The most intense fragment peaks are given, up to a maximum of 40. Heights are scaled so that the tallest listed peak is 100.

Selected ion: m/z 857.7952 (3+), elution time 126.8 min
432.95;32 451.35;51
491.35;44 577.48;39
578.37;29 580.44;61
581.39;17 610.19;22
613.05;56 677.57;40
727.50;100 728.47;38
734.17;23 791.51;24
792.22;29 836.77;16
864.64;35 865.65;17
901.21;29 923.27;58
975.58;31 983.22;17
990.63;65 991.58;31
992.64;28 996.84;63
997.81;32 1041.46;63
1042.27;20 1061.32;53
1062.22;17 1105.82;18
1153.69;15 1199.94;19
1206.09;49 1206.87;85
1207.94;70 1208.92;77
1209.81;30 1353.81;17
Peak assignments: 432.95 y4 2+; 451.35 y1; 491.35 b2; 577.48 b8 2+; 580.44 y2; 581.39 y2 M+1; 610.19 y7 2+; 613.05 b9 2+; 677.57 b10 2+; 727.50 y3; 728.47 y3 M+1; 734.17 b11 2+; 791.51 y10 2+; 864.64 y4; 865.65 y4 M+1; 923.27 b14 2+; 990.63 b7; 991.58 b7 M+1; 992.64 y5; 996.84 b15 2+; 1041.46 y15 2+; 1061.32 b16 2+; 1105.82 y6; 1153.69 b8; 1353.81 b10
Top hit: [TMTpro]-ADSPSIDYAELLQHFEK[TMTpro] [99%]
Modified residues: a TMTpro tag on the N-terminus and a TMTpro tag on K17
Formula: C104[13C]14H181N23[15N]4O36
Calculated mass: 2570.3514 Da
Error: +4.8 ppm
Matched intensity: 65%
Bond coverage: 11 of 16
Protein: Protein VAC14 homolog (VAC14, Q08AM6)
Position in protein: 741-757
Species: Homo sapiens
Measured neutral mass: 2570.364 Da

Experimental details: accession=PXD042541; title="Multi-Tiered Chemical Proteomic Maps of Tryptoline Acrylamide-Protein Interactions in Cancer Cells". Derived from Homo sapiens. Conditions of this sample: strain: Ramos; material: cells. The peptides result from digestion with trypsin. Fragmented using CID. Fragment masses are of low resolution, good to about 0.5 m/z.